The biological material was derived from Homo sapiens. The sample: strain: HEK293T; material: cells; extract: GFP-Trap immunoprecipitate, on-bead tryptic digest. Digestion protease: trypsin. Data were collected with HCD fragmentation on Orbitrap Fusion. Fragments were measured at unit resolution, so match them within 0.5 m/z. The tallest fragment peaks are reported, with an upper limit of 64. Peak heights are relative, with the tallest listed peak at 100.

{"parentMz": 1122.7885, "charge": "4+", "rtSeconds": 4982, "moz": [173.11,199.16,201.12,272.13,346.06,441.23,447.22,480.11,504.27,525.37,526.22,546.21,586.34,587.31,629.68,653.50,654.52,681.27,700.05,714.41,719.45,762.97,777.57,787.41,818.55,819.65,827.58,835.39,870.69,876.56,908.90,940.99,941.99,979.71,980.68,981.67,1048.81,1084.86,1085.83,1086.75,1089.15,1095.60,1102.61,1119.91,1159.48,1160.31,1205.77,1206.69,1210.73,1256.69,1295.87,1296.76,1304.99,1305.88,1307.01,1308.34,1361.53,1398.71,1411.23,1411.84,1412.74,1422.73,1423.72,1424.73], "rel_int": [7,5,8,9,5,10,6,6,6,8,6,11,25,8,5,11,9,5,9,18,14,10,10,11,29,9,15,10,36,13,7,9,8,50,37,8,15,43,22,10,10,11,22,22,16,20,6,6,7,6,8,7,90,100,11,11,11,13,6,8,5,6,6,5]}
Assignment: SLFGDDEKETGEESEIIPTLEPLPPHEVPGHQSVFMN[+0.9840]EPR
P(correct): 55%
Competing matches: SLFGDDEKETGEESEIIPTLEPLPPHEVPGHQSVFMNEPR as its M+1 isotope, 20%
Observed mass: 4487.125 Da
Ions assigned (top candidate):
y23^2 1304.99
y19^2 1084.86
y23^3 870.69
b15^2 827.58
b13^2 719.45
b12 1308.34
y24^2 1361.53
b14^2 762.97
y2 272.13
b2 201.12
a2 173.11